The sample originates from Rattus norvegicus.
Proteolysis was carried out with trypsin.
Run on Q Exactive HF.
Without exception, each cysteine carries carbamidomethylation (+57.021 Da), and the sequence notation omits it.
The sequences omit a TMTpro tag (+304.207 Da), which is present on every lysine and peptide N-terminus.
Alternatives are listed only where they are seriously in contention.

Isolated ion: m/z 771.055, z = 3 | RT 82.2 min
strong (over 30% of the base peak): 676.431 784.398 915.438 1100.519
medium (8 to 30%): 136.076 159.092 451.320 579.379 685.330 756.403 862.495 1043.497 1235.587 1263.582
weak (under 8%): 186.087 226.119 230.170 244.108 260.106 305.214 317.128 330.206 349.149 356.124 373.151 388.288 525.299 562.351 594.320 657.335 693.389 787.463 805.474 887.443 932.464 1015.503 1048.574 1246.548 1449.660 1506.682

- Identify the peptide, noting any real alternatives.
  GYCVMQGYWGEPQK
Assignment confidence: 99%

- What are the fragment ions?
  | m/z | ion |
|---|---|
| 136.076 | imm Y |
| 159.092 | imm W |
| 186.087 | int(QG) |
| 226.119 | int(PQ) |
| 244.108 | int(WG) |
| 260.106 | int(CV) |
| 305.214 | whole tag |
| 317.128 | int(MQG) |
| 330.206 | y3-NH3²⁺ |
| 349.149 | int(QGY) |
| 373.151 | int(WGE) |
| 451.320 | y1 |
| 525.299 | b2 |
| 562.351 | y2-NH3 |
| 579.379 | y2 |
| 657.335 | a3 |
| 676.431 | y3 |
| 685.330 | b3 |
| 756.403 | a4 |
| 784.398 | b4 |
| 787.463 | y4-H2O |
| 805.474 | y4 |
| 862.495 | y5 |
| 887.443 | a5 |
| 915.438 | b5 |
| 1015.503 | a6 |
| 1043.497 | b6 |
| 1048.574 | y6 |
| 1100.519 | b7 |
| 1235.587 | a8 |
| 1246.548 | b8-NH3 |
| 1263.582 | b8 |
| 1449.660 | b9 |
| 1506.682 | b10 |

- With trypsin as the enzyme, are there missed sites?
  No missed cleavages.

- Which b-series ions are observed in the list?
  b2, b3, b4, b5, b6, b7, b8, b9 and b10.

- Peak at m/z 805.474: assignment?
  The signal at m/z 805.474 corresponds to y4, namely the last 4 residues (EPQK), charge 1+.